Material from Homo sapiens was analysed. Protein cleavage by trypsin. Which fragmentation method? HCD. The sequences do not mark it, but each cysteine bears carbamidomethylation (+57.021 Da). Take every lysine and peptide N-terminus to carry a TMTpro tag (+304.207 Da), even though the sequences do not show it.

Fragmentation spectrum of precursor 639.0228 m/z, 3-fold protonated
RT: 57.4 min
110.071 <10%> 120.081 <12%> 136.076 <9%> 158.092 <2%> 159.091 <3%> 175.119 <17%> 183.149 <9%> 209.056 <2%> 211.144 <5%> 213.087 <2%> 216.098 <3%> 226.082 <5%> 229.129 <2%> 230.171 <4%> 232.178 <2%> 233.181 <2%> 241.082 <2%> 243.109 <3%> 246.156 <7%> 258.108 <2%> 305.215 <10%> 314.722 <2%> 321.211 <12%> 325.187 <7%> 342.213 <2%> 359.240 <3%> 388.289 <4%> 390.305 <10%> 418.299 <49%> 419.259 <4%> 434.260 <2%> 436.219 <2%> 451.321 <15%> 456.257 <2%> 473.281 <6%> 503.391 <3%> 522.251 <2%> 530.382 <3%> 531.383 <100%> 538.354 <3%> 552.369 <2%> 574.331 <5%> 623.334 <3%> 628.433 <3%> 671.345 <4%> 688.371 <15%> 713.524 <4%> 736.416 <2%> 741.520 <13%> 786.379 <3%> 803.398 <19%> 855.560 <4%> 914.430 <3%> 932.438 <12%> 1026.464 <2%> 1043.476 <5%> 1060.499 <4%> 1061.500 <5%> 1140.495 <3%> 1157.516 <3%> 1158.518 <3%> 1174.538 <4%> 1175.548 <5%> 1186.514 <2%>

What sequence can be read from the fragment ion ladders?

The neutral mass calculated from the precursor m/z 639.0228 and charge 3+ is 1914.047 Da.

y ladder, starting at 19.018 for water plus a proton, read from the C-terminus:
y1 175.119: +156.101 = R
y2 246.156: +71.037 = A
y3 359.240: +113.084 = L/I
y4 473.281: +114.041 = N
y5 574.331: +101.050 = T
y6 688.371: +114.040 = N
y7 803.398: +115.027 = D
y8 932.438: +129.040 = E
y9 1060.499: +128.061 = Q
y10 1174.538: +114.039 = N
From the final y ion to the full peptide (MH+): 740.52 = an unread stretch

The b ions, taken from the N-terminus, build up from a proton (1.007):
b1 418.299: +417.292 = L/I with the terminal +304.21
b2 531.383: +113.084 = L/I
b3 628.433: +97.050 = P
b4 741.520: +113.087 = L/I
b5 855.560: +114.040 = N

This spectrum was matched to LLPLNQEDNTNLAR, which has a computed mass of 1914.050 Da. The mass differences alone cannot distinguish L from I.

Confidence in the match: 0.99
Assignments: y1 (175.119); y2 (246.156); y3 (359.240); y4 (473.281); y5 (574.331); y6 (688.371); y7 (803.398); y8 (932.438); y9 (1060.499); y10 (1174.538); b1 (418.299); b2 (531.383); b3 (628.433); b4 (741.520); b5 (855.560); y1-NH3 (158.092); y2-NH3 (229.129); y3-NH3 (342.213); y4-NH3 (456.257); y6-NH3 (671.345); y7-NH3 (786.379); y8-H2O (914.430); y9-NH3 (1043.476); y10-NH3 (1157.516); a1 (390.305); a2 (503.391); a4 (713.524); LP-CO internal (183.149); LP internal (211.144); NT internal (216.098); NQ internal (243.109); QE internal (258.108); PLN internal (325.187); tag ion (305.215); y9 isotope (1061.500); y10-NH3 isotope (1158.518); y10 isotope (1175.548)